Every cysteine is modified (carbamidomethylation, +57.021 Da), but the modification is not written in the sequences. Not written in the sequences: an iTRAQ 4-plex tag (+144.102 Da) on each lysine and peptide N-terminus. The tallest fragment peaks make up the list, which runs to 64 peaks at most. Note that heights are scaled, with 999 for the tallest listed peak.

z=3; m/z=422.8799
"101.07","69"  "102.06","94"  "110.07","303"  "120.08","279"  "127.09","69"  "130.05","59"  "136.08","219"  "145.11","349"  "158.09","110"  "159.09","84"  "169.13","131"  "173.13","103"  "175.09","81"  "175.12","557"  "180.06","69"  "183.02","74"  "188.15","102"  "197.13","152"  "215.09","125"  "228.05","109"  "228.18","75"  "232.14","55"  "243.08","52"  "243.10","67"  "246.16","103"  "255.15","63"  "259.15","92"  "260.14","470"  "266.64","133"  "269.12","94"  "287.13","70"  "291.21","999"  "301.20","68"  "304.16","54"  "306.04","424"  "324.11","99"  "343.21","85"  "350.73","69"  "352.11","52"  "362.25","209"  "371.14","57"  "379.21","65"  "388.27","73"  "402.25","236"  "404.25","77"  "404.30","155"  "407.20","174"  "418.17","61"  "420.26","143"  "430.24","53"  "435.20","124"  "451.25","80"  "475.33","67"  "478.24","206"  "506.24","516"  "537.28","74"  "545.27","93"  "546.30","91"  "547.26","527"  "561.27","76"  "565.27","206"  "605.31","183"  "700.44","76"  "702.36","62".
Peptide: DFASPVAMER, probability 0.99
Monoisotopic mass: 1265.6196 Da
Mass error: -1.4 ppm
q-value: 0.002
Source protein: Dynein axonemal intermediate chain 7 (Dnai7, Q6TDU8)
Location: 696-705
Species: Mus musculus
Order not fixed by the main ion series: none
Labelled peaks: imm(E) 102.06 | imm(F) 120.08 | whole tag 145.11 | y(1)-NH3 158.09 | y(1) 175.12 | a(1) 232.14 | b(1) 260.14 | y(2)-NH3 287.13 | y(2) 304.16 | a(2) 379.21 | b(2) 407.20 | y(3)-NH3 418.17 | y(3) 435.20 | b(3) 478.24 | y(4) 506.24 | a(4) 537.28 | b(4)-H2O 547.26 | b(4) 565.27 | y(5) 605.31 | y(6) 702.36

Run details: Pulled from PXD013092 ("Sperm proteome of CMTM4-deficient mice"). The specimen is from Mus musculus. Conditions of this sample: material: sperm; itraq mix: Cmtm4 knockout and wild type. Enzymatic digestion was performed using trypsin. Instrument: Q Exactive.